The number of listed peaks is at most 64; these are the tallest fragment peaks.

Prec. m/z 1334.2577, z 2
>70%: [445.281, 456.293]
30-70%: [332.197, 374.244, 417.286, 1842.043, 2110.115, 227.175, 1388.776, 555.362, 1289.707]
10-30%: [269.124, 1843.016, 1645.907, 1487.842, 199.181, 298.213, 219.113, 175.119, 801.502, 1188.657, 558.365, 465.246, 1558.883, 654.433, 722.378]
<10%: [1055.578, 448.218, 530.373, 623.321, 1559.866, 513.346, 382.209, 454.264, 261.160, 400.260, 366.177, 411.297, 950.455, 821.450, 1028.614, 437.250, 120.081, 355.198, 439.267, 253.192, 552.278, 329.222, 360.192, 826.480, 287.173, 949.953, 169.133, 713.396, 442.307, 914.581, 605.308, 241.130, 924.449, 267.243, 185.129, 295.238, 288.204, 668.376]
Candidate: IIFALPGNPVSAVVTC[Carbamidomethyl]NLFVVPALR
ID confidence: 0.99
Modified residues: carbamidomethylation on C16; Molecular formula: C125H203N31O31S; Monoisotopic mass: 2666.4982 Da; Intensity explained: 78%; Protein: Gephyrin (GPHN, Q9NQX3); Protein positions: 620-644; Order taken from the database: P6-N8, P9-V10, C16-N17, P22-A23
Assignments:
b(4): 445.281
y(4): 456.293
int. IFA: 332.197
b(3): 374.244
a(4): 417.286
y(17): 1842.043
b(2): 227.175
y(12): 1388.776
y(5): 555.362
y(11): 1289.707
int. PGN: 269.124
y(15): 1645.907
y(13): 1487.842
a(2): 199.181
int. FA: 219.113
y(1): 175.119
y(7): 801.502
y(10): 1188.657
b(5): 558.365
int. PGNPV: 465.246
y(14): 1558.883
y(6): 654.433
y(20)++: 1055.578
a(5): 530.373
int. LPGN: 382.209
int. PVSAV: 454.264
int. IF: 261.160
int. PGNP: 366.177
Imm-F: 120.081
int. PVSA: 355.198
y(4)-NH3: 439.267
int. PGNPVS: 552.278
b(8): 826.480
y(8): 914.581
int. AL: 185.129
y(2): 288.204

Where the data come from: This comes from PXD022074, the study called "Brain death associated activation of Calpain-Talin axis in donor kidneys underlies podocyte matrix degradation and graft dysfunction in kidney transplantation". Species of origin: Homo sapiens. Biopsies homogenised in RIPA with inhibitors; pools of five per outcome separated by SDS-PAGE, lanes cut into horizontal slices, in-gel reduction, alkylation and trypsin digestion; nano-UHPLC-MS/MS on Q Exactive HF, label-free. Sample details: run type: fraction series; material: kidney cortex biopsy, pooled; fraction: gel slice 08. For digestion, trypsin was used. Instrument of acquisition: Q Exactive HF.